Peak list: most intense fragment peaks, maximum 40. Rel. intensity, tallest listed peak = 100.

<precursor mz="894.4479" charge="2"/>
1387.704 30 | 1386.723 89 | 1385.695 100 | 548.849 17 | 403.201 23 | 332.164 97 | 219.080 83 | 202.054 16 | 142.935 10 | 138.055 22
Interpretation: AM[Oxidation]LAPGESITVTSFYGK - 0.60
Neutral mass: 1786.881 Da
What each peak is: 1385.695 (y(13)), 332.164 (b(3)), 219.080 (b(2)), 403.201 (b(4))

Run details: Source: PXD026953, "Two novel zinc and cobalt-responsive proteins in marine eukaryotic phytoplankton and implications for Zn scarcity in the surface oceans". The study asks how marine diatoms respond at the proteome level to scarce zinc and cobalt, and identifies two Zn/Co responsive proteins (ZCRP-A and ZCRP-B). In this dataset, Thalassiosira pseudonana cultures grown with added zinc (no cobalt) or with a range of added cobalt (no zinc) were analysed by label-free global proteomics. Conditions of this sample: organism: Thalassiosira pseudonana; strain: CCMP1335; material: whole cells; treatment: zinc added (no cobalt); time: log phase; medium: EDTA-buffered trace metal seawater medium. Proteolytic enzyme: trypsin. Run on Q Exactive.